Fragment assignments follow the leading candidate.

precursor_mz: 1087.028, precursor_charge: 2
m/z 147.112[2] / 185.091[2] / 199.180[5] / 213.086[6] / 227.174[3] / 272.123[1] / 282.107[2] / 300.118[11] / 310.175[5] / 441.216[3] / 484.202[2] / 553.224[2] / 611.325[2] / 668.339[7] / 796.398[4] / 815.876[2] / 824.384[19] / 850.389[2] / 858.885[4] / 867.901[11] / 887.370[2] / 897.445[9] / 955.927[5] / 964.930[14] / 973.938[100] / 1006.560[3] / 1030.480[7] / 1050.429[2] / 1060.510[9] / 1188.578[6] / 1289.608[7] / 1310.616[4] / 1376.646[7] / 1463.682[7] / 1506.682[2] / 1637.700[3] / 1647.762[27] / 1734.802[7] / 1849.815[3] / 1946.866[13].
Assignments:
ion	m/z
y1	147.112
int SP	185.091
a2	199.180
int PD	213.086
b2	227.174
int SPS	272.123
int PDS-H2O	282.107
int PDS	300.118
y2	310.175
y3	441.216
int PDSPS	484.202
y5	611.325
y6	668.339
y7	796.398
y15-NH3^2	815.876
y15^2	824.384
y16^2	867.901
y8	897.445
y18-H2O^2	964.930
y18^2	973.938
y19^2	1030.480
y9	1060.510
y11	1289.608
y12	1376.646
y13	1463.682
y15	1647.762
y16	1734.802
y17	1849.815
y18	1946.866
Shortlist:
- ILPDSPSSSTQYTQGGLMYK (secure)
Mods: none
Monoisotopic mass: 2172.0409 Da
Matched intensity: 89%
Backbone bonds with an ion: 16 of 19
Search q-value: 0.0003

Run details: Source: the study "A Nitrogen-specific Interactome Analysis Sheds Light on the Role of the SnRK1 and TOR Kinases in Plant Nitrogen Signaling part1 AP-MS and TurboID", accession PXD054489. The sample under study is from Arabidopsis thaliana. AP-MS: IgG magnetic bead purification of GSrhino baits, on-bead Trypsin/Lys-C digest. PL-MS: TurboID biotinylation, streptavidin enrichment under denaturing conditions, on-bead digest plus acid elution. Nano-LC on 50 cm µPAC C18 column, Q Exactive DDA top5, positive mode. Sample conditions: strain: PSB-D cell culture; material: cell suspension culture cells. Digestion of the proteins employed trypsin. For these measurements the instrument was Q Exactive.